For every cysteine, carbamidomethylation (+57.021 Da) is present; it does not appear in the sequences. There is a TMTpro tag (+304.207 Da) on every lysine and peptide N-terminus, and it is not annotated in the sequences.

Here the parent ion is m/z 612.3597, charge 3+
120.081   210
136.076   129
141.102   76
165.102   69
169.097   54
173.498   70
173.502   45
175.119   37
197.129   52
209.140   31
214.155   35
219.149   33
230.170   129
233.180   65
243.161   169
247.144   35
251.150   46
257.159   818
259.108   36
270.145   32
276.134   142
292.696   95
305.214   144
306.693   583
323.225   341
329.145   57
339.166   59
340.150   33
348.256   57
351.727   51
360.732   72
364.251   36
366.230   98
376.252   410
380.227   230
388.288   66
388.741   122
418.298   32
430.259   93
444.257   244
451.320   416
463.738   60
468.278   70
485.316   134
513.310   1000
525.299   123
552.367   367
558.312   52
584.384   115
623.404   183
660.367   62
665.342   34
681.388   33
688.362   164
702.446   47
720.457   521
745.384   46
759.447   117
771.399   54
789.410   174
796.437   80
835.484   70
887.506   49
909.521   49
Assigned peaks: 451.320 y1 +K, 552.367 y2 +T, 623.404 y3 +A, 720.457 y4 +P, 360.732 y4++, 835.484 y5 +D, 376.252 b1 +A, 513.310 b2 +H, 257.159 b2++, 306.693 b3++ +V, 759.447 b4 +F, 380.227 b4++, 887.506 b5 +Q, 444.257 b5++, 558.312 b7++ +ID, 702.446 y4-H2O, 351.727 y4-H2O++, 348.256 a1, 485.316 a2, 584.384 a3, 141.102 PA-CO internal, 169.097 PA internal, 219.149 VF-CO internal, 247.144 VF internal, 270.145 PAT internal, 276.134 FQ internal, 120.081 F immonium, 305.214 whole tag
Match: AHVFQIDPATK
Reliability: confident
Modifications: only the fixed ones; Molecular formula: C72[13C]14H137N17[15N]4O22; Calculated monoisotopic mass: 1834.0598 Da; Precursor mass error: -1.4 ppm; Explained intensity: 68%; Bond coverage: 10 of 10; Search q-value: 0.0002; Protein: Homer protein homolog 3 (Homer3, Q9Z2X5); Location: 14-24; Measured neutral mass: 1834.057 Da; Residues whose order the peaks leave open: none

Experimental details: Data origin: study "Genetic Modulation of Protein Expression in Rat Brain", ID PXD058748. The origin of the sample is Rattus norvegicus. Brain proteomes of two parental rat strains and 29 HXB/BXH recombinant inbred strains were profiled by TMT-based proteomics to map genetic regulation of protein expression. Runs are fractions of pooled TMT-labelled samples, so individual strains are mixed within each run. The sample: material: whole brain. Proteins were cut into peptides with trypsin. The instrument was Orbitrap Fusion, and the fragmentation method was HCD.